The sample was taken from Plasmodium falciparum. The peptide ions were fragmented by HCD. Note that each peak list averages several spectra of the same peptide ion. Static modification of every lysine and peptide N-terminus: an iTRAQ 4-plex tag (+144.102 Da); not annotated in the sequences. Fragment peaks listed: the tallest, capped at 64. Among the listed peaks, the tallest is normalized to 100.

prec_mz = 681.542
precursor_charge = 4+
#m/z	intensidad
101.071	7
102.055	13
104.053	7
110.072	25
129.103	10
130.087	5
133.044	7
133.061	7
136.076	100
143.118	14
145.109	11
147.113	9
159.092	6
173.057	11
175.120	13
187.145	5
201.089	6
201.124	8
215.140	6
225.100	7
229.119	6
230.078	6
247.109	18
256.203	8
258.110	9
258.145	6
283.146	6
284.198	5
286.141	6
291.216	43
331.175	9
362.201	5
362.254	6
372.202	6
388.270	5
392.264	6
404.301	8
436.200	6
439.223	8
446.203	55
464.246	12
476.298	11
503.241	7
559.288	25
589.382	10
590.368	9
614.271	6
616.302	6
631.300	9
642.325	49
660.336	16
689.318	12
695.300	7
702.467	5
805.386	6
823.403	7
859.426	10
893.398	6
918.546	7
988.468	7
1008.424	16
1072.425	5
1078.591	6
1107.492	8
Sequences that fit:
  ADDLTYFNDESHVDFDQMNM(ox)R (leaning)
  ADDLTYFNDESHVDFDQM(ox)NMR (doubtful)
These differ only in where the modification sits.
From protein: Aminopeptidase N (M1AAP, O96935)
Organism: Plasmodium falciparum
Peak assignments for the leading candidate: y1 at 175.120, y3 at 436.200, y5 at 695.300, y8 at 1072.425, b2 at 331.175, b3 at 446.203, b4 at 559.288, b5 at 660.336, b6 at 823.403, y3-CH4SO at 372.202, y4-CH4SO at 503.241, y5-CH4SO at 631.300, y7-CH4SO at 893.398, y8-CH4SO at 1008.424, y9-CH4SO at 1107.492, b5-H2O at 642.325, b6-H2O at 805.386, int(LT-CO) at 187.145, int(DL-CO) at 201.124, int(LT) at 215.140, int(SH) at 225.100, int(DL) at 229.119, int(ND) at 230.078, imm. Q at 101.071, imm. E at 102.055, imm. M at 104.053, imm. H at 110.072, imm. Y at 136.076, cleaved tag at 145.109